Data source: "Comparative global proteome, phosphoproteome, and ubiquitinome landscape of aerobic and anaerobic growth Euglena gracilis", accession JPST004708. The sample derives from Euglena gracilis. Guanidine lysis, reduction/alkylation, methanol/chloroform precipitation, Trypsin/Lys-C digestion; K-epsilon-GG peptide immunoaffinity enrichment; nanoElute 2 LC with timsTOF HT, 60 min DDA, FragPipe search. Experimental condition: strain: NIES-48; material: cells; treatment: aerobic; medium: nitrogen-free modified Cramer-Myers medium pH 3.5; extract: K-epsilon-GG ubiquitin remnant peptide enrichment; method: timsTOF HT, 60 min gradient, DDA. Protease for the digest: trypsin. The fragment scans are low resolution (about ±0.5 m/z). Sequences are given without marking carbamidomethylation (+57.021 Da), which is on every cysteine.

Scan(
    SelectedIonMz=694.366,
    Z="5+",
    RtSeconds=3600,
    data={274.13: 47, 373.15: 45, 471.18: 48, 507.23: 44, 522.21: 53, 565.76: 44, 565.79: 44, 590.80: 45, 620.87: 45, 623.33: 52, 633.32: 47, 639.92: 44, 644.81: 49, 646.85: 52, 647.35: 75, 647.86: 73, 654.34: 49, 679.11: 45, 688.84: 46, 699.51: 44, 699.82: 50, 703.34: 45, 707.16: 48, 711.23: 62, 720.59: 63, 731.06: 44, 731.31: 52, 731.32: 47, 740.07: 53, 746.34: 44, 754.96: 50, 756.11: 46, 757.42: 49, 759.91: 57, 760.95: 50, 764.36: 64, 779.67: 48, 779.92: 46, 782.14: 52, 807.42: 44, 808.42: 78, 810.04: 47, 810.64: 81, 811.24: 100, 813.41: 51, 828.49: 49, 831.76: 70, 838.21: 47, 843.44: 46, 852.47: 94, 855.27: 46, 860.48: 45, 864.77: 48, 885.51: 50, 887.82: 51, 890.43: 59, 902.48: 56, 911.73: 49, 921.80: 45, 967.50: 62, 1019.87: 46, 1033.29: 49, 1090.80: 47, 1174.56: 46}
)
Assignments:
m/z 852.47: y7
m/z 967.50: y8 +D
Proposed peptide: VLNSYWVNADAIYKYFEVILVDPMHKAIR
Confidence in the match: strong
Calculated monoisotopic mass: 3466.8112 Da | Cleavages seen: 2 of 28 | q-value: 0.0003 | From protein: Ribosomal protein L15 (A0A7L5NT13) | Protein positions: 115-143 | Precursor neutral mass: 3466.794 Da | Order not fixed by the main ion series: V1-V21, P23-R29